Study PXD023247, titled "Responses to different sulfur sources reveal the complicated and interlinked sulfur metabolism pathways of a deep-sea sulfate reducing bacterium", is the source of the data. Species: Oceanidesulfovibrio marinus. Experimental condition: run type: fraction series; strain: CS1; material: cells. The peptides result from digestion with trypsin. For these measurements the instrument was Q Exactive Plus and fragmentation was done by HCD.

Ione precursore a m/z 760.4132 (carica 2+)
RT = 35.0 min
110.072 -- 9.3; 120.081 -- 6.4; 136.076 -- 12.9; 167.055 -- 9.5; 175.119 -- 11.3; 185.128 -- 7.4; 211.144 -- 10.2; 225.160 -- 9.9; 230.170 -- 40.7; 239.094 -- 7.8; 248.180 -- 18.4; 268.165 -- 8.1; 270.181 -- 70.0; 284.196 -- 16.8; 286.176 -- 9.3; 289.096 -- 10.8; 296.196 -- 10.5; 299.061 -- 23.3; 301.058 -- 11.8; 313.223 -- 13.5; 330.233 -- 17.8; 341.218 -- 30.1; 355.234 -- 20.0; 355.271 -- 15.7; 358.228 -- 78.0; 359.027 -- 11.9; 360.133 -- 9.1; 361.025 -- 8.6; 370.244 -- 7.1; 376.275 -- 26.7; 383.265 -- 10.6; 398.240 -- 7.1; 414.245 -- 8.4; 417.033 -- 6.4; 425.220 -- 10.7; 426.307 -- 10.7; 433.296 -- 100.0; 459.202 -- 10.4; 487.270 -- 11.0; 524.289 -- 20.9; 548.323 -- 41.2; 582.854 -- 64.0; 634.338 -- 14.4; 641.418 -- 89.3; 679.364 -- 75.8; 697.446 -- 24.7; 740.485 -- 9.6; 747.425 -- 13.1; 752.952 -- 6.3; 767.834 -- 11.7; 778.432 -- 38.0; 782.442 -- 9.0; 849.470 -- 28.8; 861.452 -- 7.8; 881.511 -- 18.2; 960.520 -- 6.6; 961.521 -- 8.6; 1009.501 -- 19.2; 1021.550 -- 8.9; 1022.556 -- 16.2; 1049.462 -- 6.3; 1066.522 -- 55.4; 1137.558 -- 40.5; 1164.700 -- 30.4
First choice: VGIIAGC[Carbamidomethyl]AVMDGK[TMT6plex] [firm]
Modified residues: carbamidomethylation on C7 and a TMT 6/10/11-plex tag on K13; Elemental formula: C62[13C]4H115N16[15N]O19S2; Monoisotopic mass: 1518.8101 Da; Mass error: +1.1 ppm; Matched intensity: 45%; Bonds covered: 10 of 12; Source protein: Translation initiation factor IF-2 (infB, A0A6P1ZGM7); Residues: 895-907; Taxon: Oceanidesulfovibrio marinus; Neutral mass: 1518.812 Da; Residues the ladder does not order: V1-I3
Ions assigned: whole tag (230.170), b(3) (270.181), int. GII (284.196), int. AGC[Carbamidomethyl] (289.096), int. GIIA (355.234), a(4) (355.271), int. AGC[Carbamidomethyl]A (360.133), y(1) (376.275), b(4) (383.265), y(2) (433.296), y(3) (548.323), y(4) (679.364), y(5) (778.432), y(6) (849.470), y(7) (1009.501), y(8) (1066.522), y(9) (1137.558)